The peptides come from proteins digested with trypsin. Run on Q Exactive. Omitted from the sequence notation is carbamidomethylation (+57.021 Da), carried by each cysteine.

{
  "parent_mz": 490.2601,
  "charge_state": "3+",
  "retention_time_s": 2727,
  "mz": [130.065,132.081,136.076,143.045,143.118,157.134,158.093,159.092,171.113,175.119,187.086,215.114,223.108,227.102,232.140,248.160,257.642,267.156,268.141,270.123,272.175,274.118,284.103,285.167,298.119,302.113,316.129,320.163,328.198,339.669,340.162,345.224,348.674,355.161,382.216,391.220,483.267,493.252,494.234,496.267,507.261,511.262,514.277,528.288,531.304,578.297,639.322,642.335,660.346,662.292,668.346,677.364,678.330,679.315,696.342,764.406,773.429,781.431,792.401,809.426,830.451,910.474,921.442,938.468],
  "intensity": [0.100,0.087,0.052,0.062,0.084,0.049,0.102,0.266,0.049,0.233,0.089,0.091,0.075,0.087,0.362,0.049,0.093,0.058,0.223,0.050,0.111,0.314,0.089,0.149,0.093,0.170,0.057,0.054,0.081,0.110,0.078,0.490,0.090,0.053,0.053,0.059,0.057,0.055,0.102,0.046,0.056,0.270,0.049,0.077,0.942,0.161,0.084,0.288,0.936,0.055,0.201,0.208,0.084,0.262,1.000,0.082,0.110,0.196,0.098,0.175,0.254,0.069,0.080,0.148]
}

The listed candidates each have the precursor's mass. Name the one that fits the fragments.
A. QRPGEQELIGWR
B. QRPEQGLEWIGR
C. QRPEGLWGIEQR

Best fit: B
Matched fragment ions of the b and y series: 8 for A, 16 for B and 4 for C.

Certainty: secure
Fragment assignments: [(175.119, "y1"), (232.140, "y2"), (345.224, "y3"), (531.304, "y4"), (660.346, "y5"), (773.429, "y6"), (830.451, "y7"), (285.167, "b2"), (382.216, "b3"), (511.262, "b4"), (639.322, "b5"), (320.163, "b5 2+"), (696.342, "b6"), (348.674, "b6 2+"), (809.426, "b7"), (938.468, "b8"), (158.093, "y1-NH3"), (215.114, "y2-NH3"), (328.198, "y3-NH3"), (514.277, "y4-NH3"), (257.642, "y4-NH3 2+"), (642.335, "y5-H2O"), (267.156, "b2-H2O"), (268.141, "b2-NH3"), (493.252, "b4-H2O"), (494.234, "b4-NH3"), (678.330, "b6-H2O"), (679.315, "b6-NH3"), (339.669, "b6-H2O 2+"), (340.162, "b6-NH3 2+"), (792.401, "b7-NH3"), (921.442, "b8-NH3"), (483.267, "a4"), (668.346, "a6"), (781.431, "a7"), (910.474, "a8"), (143.118, "int(GL-CO)"), (171.113, "int(GL)"), (227.102, "int(PE)"), (298.119, "int(EW-H2O)"), (316.129, "int(EW)"), (355.161, "int(PEQ)"), (159.092, "W immonium")]